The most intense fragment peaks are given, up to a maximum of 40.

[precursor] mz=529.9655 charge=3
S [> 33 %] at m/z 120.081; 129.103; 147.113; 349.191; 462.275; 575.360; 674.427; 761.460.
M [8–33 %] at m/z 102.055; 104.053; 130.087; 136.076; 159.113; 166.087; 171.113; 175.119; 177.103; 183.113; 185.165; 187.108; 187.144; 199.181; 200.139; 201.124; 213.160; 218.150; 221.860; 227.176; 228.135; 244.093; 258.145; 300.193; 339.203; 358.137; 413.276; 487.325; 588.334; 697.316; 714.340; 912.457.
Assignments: 147.11 y1+, 218.15 y2+, 349.19 y3+, 462.28 y4+, 575.36 y5+, 674.43 y6+, 761.46 y7+, 171.11 b2+, 258.15 b3+, 714.34 b7+, 129.10 y1-H2O+, 130.09 y1-NH3+, 200.14 y2-H2O+, 201.12 y2-NH3+, 339.20 b4-H2O+, 697.32 b7-NH3+, 159.11 int(SV-CO), 185.17 int(VL-CO), 187.11 int(SV), 199.18 int(LL-CO), 213.16 int(VL), 227.18 int(LL), 228.14 int(NL), 244.09 int(NE), 300.19 int(LSV), 358.14 int(NEN), 413.28 int(LSVL), 102.06 imm(E), 104.05 imm(M)
Proposed sequence: LGSVNENLSVLLMAK (0.99)
Mods: none; Error: +2.8 ppm; Protein: Mitochondrial enolase superfamily member 1 (ENOSF1, Q7L5Y1); Precursor neutral mass: 1586.875 Da; Residues the ladder does not order: L1-G2, V4-N7

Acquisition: Origin (species): Homo sapiens. Sample conditions: material: kidney tissue; method: LC-MS/MS, Q Exactive HF. enzyme=trypsin. The fragments were produced by HCD.